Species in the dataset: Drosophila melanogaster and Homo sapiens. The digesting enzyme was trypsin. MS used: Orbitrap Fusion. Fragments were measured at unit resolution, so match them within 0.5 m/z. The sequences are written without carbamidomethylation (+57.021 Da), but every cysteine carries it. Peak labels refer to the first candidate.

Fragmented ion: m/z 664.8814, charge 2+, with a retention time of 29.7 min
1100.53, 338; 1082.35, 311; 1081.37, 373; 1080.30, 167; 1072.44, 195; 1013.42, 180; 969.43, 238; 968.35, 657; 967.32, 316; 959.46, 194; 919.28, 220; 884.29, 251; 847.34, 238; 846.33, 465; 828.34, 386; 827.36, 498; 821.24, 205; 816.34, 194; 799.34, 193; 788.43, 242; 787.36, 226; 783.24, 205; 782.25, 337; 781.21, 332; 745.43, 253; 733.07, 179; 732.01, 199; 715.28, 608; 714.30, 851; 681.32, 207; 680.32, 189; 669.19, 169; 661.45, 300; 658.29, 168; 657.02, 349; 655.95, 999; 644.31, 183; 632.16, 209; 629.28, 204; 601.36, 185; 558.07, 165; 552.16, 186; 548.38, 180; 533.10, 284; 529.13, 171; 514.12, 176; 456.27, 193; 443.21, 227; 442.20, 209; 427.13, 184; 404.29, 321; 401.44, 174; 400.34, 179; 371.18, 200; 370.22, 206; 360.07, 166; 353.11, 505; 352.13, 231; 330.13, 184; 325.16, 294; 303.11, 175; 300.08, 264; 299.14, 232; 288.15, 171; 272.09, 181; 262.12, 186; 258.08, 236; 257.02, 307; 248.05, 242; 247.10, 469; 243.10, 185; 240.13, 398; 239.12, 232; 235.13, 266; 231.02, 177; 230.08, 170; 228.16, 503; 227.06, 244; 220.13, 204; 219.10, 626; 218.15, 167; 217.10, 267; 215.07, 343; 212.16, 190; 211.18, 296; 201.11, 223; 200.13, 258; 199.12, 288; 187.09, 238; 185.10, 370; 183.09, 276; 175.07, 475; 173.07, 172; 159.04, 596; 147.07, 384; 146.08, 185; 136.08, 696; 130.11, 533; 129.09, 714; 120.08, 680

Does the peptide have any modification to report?
The answer is no.

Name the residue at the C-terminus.
Lysine, symbol K.

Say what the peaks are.
- 129.09: y1-H2O
- 147.07: y1
- 159.04: Imm-W
- 239.12: b2-H2O
- 240.13: b2-NH3
- 257.02: b2
- 352.13: b3-H2O
- 353.11: b3-NH3
- 370.22: b3
- 404.29: y3
- 533.10: y4
- 632.16: y5
- 655.95: p-H2O 2+
- 680.32: b6-NH3
- 745.43: y6
- 846.33: y7
- 847.34: y7 isotope
- 959.46: y8

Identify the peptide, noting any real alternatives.
* QQLLTLVEWAK (prob. 99%)

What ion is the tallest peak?
The peak at m/z 655.95 belongs to p-H2O 2+, i.e. the whole peptide after loss of water.